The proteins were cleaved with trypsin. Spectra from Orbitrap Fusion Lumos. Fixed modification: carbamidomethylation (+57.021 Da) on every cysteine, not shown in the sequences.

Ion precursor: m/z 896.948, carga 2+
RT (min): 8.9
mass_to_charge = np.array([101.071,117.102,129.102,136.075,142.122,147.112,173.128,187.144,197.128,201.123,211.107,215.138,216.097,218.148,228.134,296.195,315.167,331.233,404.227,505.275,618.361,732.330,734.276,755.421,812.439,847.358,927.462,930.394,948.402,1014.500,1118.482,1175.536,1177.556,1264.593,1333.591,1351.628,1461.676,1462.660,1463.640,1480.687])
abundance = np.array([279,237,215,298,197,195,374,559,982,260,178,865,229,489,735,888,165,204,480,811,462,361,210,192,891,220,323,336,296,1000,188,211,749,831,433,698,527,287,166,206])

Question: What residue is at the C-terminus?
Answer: That is lysine (K).

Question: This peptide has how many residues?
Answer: Number of residues: 16.

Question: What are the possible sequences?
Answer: LTVQSSYSDGHLTWAK (99%)

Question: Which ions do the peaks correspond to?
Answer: 147.112 (y1), 218.148 (y2), 404.227 (y3), 505.275 (y4), 618.361 (y5), 755.421 (y6), 812.439 (y7), 927.462 (y8), 1014.500 (y9), 1177.556 (y10), 1264.593 (y11), 1351.628 (y12), 215.138 (b2), 1175.536 (b11), 129.102 (y1-H2O), 201.123 (y2-NH3), 1333.591 (y12-H2O), 1461.676 (y13-H2O), 1462.660 (y13-NH3), 197.128 (b2-H2O), 296.195 (b3-H2O), 187.144 (a2), 216.097 (internal QS), 228.134 (internal VQ), 315.167 (internal VQS), 101.071 (Imm-Q), 136.075 (Imm-Y)